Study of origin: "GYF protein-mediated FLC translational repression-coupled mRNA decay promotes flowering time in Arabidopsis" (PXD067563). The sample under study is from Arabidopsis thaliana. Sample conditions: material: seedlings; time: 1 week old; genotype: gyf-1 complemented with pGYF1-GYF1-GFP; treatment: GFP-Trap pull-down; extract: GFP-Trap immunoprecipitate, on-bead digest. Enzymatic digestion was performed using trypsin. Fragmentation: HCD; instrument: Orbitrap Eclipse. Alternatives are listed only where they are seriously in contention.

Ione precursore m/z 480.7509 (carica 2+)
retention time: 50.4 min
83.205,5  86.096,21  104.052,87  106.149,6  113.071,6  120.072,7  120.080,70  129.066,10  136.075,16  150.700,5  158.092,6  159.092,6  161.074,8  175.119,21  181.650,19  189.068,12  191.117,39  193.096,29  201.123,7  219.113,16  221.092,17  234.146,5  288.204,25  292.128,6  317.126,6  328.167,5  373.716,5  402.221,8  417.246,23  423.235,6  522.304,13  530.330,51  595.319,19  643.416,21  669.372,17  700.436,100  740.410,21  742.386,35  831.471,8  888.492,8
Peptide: GYAFVTFR
Match confidence: 99%
PTMs: none; Precursor error: +0.8 ppm; Bonds covered: 5 of 7; Residues whose order the peaks leave open: G1-Y2, T6-F7
Peak annotations: 120.080 = Imm-F; 193.096 = a2; 740.410 = y6; 175.119 = y1; 221.092 = b2; 669.372 = y5; 136.075 = Imm-Y; 522.304 = y4; 158.092 = y1-17; 423.235 = y3; 292.128 = b3
Further peaks fit a co-eluting peptide: AGMGLIELR, 2+, precursor 480.27. Ions: 129.066 = b2; 288.204 = y2; 317.126 = b4; 417.246 = y3; 530.330 = y4; 643.416 = y5; 700.436 = y6; 831.471 = y7; 888.492 = y8